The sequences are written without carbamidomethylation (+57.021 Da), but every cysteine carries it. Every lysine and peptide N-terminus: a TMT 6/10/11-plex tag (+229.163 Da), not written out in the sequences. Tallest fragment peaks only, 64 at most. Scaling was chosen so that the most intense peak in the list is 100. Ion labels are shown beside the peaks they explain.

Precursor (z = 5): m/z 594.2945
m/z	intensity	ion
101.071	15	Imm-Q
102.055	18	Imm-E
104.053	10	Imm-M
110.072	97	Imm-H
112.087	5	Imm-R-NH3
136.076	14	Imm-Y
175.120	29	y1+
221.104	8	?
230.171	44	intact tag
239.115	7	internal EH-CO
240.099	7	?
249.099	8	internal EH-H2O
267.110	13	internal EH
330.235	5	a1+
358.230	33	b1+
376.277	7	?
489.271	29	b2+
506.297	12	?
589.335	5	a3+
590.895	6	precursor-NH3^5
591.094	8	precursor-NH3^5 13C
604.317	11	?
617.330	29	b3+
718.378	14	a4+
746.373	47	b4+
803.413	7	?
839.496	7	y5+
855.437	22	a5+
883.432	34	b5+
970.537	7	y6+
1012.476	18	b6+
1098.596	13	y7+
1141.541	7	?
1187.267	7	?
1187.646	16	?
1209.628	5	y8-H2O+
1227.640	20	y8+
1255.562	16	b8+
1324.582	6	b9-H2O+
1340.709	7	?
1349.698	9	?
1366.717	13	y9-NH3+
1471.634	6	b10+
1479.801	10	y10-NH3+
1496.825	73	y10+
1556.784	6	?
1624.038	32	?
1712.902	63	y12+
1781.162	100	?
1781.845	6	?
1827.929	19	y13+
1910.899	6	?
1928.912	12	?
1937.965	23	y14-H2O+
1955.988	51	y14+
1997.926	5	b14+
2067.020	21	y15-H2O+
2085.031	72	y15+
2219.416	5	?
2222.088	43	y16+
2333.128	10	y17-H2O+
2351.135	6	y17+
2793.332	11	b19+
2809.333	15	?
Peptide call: QMQEHEQDSELREQMSGYKR (99%)
Calculated monoisotopic mass: 2966.4380 Da
Matched intensity: 78%
Cleavages seen: 14 of 19
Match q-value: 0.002
Protein: Serine/threonine-protein kinase TAO1 (TAOK1, Q7L7X3)
Position in protein: 450-469
Species: Homo sapiens
Stretches of unproven order: S9-E10, L11-R12, S16-K19

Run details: Material from Homo sapiens was analysed. Recorded for this sample: strain: iPSC line with NKX2-1 GFP and SFTPC tdTomato reporters; material: iPSC-derived alveolar epithelial type 2 cells; genotype: doxycycline-inducible KRAS G12D in AAVS1; extract: whole proteome; tmt mix: doxycycline vs vehicle. Proteolytic enzyme: trypsin. Measured on Q Exactive HF-X. Multiply charged fragments may be listed at their singly charged m/z, since the data were charge-deconvoluted.